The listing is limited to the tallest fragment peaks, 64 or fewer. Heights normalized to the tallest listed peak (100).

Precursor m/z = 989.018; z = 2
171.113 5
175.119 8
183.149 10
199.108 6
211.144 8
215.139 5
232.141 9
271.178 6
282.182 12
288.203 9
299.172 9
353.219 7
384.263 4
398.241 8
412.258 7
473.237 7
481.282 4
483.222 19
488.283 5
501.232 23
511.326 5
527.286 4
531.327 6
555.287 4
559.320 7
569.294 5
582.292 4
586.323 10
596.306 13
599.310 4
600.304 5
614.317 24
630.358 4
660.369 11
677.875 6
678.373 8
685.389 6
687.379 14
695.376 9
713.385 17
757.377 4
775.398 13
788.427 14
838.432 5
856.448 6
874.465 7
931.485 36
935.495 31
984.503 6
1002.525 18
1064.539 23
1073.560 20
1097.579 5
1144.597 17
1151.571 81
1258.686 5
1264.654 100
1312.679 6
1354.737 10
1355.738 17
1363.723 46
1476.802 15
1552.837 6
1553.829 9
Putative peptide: SDLGGALVLSEFTGAAAELR 0.99
Modified residues: none | Chemical formula: C86H141N23O30 | Monoisotopic mass: 1976.0215 Da | Organism: Mycobacterium tuberculosis | Neutral mass: 1976.021 Da | Order not fixed by the main ion series: S1-A6, A17-E18
Ions assigned:
175.119  y1
288.203  y2
488.283  y4
559.320  y5
630.358  y6
687.379  y7
788.427  y8
935.495  y9
1064.539  y10
1151.571  y11
1264.654  y12
1363.723  y13
1476.802  y14
501.232  b6
614.317  b7
713.385  b8
271.178  y2-NH3
483.222  b6-H2O
596.306  b7-H2O
695.376  b8-H2O
473.237  a6
586.323  a7
685.389  a8
171.113  internal LG
299.172  internal LGGA
Another precursor seems to contribute: ELLDGATGVQLVDVPTPLAAAGVDESLVGR (3+), giving y2 232.141, y5 531.327, y6 660.369, b8 757.377, y7 775.398, b9 856.448, y8 874.465, y9 931.485, b10 984.503, y10 1002.525, y11 1073.560, b11 1097.579, y12 1144.597, y14 1354.737, y16 1552.837

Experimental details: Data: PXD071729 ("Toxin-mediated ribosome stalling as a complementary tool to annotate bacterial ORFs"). Taxonomy: Mycobacterium tuberculosis H37Rv. Enzymatic digestion was performed using trypsin. Source instrument: Orbitrap Eclipse.